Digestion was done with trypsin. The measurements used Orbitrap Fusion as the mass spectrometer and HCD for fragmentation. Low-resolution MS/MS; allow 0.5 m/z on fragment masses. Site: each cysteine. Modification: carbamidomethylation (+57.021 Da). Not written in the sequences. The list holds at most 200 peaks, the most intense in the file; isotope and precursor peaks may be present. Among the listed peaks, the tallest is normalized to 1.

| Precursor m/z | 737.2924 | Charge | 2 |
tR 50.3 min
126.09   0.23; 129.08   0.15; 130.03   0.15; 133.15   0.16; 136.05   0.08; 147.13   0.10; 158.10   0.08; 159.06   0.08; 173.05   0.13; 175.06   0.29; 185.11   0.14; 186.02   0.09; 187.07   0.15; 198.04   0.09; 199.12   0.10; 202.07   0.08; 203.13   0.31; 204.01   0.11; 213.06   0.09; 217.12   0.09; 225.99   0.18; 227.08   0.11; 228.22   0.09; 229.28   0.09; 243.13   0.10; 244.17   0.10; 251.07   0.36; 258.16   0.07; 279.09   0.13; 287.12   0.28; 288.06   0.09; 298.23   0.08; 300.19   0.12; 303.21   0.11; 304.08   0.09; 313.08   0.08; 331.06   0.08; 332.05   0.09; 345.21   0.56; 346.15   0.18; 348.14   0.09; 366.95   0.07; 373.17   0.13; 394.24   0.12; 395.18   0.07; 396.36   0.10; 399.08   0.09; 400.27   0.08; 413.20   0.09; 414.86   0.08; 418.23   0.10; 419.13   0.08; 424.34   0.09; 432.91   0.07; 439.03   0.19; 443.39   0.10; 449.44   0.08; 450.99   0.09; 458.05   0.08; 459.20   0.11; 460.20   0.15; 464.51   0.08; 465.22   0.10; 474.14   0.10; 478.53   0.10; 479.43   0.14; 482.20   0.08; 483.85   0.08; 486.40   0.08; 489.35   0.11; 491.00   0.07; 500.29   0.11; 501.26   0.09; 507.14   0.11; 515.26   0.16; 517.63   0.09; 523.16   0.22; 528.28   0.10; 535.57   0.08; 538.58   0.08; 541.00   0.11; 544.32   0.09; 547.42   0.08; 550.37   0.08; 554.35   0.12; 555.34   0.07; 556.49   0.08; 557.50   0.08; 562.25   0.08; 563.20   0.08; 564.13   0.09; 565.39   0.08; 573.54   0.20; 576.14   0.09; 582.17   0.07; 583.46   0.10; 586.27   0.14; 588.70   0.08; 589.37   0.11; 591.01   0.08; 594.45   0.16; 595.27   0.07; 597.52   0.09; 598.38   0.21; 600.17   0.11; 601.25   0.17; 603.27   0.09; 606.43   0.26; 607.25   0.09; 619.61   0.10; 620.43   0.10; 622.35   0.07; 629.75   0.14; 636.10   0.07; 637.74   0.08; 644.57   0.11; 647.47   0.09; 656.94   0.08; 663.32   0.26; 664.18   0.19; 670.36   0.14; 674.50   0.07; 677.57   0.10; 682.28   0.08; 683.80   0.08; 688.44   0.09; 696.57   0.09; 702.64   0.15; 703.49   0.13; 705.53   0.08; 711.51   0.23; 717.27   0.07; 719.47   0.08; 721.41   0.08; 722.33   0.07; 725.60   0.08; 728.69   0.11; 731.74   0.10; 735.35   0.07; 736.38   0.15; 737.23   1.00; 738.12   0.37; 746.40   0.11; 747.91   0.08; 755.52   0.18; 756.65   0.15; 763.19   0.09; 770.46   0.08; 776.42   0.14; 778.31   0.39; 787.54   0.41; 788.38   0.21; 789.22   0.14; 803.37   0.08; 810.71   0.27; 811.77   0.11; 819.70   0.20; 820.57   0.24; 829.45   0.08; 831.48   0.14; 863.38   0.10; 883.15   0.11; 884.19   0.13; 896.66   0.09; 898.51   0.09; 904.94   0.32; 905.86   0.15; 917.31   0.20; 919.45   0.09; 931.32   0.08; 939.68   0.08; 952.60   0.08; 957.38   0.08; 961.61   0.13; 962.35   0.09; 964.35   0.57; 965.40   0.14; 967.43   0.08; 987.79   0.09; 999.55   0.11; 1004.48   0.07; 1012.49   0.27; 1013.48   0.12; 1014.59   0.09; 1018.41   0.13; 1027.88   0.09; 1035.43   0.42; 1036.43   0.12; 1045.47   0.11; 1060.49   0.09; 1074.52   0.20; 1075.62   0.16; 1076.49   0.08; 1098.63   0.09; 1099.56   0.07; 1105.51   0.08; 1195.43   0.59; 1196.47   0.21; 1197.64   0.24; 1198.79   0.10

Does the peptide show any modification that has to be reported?
No, there is none to report.

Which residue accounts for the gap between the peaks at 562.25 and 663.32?
The difference is 101.07, which corresponds to threonine (T), residue mass 101.05.

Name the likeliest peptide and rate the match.
FMCAWDTEEER
Est. probability: 0.99
Close rivals: none close

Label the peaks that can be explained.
[(158.10, "y1-NH3+"), (159.06, "imm(W)"), (175.06, "y1+"), (251.07, "a2+"), (279.09, "b2+"), (439.03, "b3+"), (482.20, "a4+"), (562.25, "y4+"), (598.38, "y9++"), (663.32, "y5+"), (778.31, "y6+"), (964.35, "y7+"), (965.40, "y7+ iso1"), (1035.43, "y8+"), (1036.43, "y8+ iso1"), (1195.43, "y9+"), (1196.47, "y9+ iso1")]